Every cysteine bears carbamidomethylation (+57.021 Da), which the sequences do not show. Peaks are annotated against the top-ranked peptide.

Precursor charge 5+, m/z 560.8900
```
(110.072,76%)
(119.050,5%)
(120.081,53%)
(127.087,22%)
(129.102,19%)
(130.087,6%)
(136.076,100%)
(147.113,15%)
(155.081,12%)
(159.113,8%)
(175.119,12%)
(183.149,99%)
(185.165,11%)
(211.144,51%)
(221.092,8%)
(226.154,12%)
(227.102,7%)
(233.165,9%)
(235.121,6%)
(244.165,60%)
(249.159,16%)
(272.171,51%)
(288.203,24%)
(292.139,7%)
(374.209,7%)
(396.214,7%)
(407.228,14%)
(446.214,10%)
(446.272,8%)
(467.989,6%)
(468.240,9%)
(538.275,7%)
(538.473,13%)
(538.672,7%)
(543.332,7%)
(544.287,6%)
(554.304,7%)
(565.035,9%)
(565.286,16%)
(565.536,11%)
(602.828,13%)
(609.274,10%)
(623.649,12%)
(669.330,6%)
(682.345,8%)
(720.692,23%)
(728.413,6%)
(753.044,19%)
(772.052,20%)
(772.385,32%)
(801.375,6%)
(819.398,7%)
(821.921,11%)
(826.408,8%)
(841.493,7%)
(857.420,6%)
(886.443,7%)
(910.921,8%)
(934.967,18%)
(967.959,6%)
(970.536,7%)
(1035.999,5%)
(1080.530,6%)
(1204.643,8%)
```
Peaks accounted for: immonium H 110.072, immonium F 120.081, internal-GP-28 127.087, y1-18 129.102, y1-17 130.087, immonium Y 136.076, y1 147.113, internal-GP 155.081, a2 183.149, b2 211.144, internal-YG 221.092, y2-18 226.154, internal-PE 227.102, internal-HP 235.121, y2 244.165, internal-PGH 292.139, internal-PIY 374.209, y3 407.228, y23^5+ 538.275, y23^5+ iso1 538.473, y23^5+ iso2 538.672, y4 544.287, y9^2+ 554.304, y10^2+ 602.828, y15^3+ 623.649, y16^3+ 669.330, y18^3+ 720.692, y6 728.413, y20^3+ 772.052, y20^3+ iso1 772.385, y13^2+ 821.921, y21^3+ 826.408, y7 841.493, y14^2+ 886.443, y15^2+ 934.967, y8 970.536, y18^2+ 1080.530, y10 1204.643
Putative peptide: IPIYGPPGHPEFQYPHELALHYPK, 99%
PTMs: none
Chemical formula: C136H190N32O33
Bonds covered: 18 of 23
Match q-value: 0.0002
Observed mass: 2799.414 Da

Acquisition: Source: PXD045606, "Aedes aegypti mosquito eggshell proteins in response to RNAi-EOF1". The sample derives from Aedes aegypti aegypti. Conditions of this sample: material: eggshell from mature ovarian follicles; extract: 6 M guanidine hydrochloride extraction, gel band; time: 4 days after blood meal. Proteins were subjected to digestion with trypsin. Instrument used: Q Exactive Plus.